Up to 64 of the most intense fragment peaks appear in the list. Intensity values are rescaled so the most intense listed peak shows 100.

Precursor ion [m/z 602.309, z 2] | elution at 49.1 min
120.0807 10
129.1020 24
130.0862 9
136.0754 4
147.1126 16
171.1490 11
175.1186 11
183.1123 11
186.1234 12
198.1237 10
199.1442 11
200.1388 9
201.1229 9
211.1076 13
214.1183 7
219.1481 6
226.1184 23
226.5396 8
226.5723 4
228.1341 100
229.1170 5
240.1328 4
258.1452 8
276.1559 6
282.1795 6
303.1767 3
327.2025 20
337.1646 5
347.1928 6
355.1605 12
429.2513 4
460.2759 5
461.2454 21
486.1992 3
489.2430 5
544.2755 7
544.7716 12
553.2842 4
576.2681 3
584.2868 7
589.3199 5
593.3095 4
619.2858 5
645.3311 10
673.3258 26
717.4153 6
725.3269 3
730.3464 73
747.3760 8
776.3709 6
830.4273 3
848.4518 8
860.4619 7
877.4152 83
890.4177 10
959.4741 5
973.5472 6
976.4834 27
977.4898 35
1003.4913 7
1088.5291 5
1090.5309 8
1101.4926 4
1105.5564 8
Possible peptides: {"INVFGPDSAGAR": "99%"}
Elemental formula: C52H82N16O17 | Calculated mass: 1202.6044 Da | Matched intensity: 53% | Bonds covered: 9 of 11 | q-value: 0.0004 | Protein: phosphoribosylamine--glycine ligase (Ferpe_1968, H9UES3) | Position in protein: 85-96 | Species: Fervidobacterium pennivorans | Residues whose order the peaks leave open: S8-A9, G10-A11
Peak annotations:
  120.0807 Imm-F
  175.1186 y1
  186.1234 int. NV-CO
  200.1388 a2
  211.1076 b2-NH3
  214.1183 int. NV
  228.1341 b2
  303.1767 y3
  327.2025 b3
  337.1646 y7 2+
  461.2454 y5
  576.2681 y6
  673.3258 y7
  730.3464 y8
  877.4152 y9
  976.4834 y10
  1090.5309 y11
Apparently also in the isolation window: VVINMGVGEGAR (2+), giving b2 199.1442, y5 489.2430, y7 645.3311, y8 776.3709, y9 890.4177, y10 1003.4913

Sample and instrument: The sample was sourced from Fervidobacterium pennivorans DSM 9078. Sample conditions: strain: DSM 9078; genome: CP003260. The sample was digested using trypsin. The mass spectrometer used for acquisition was Orbitrap Exploris 480.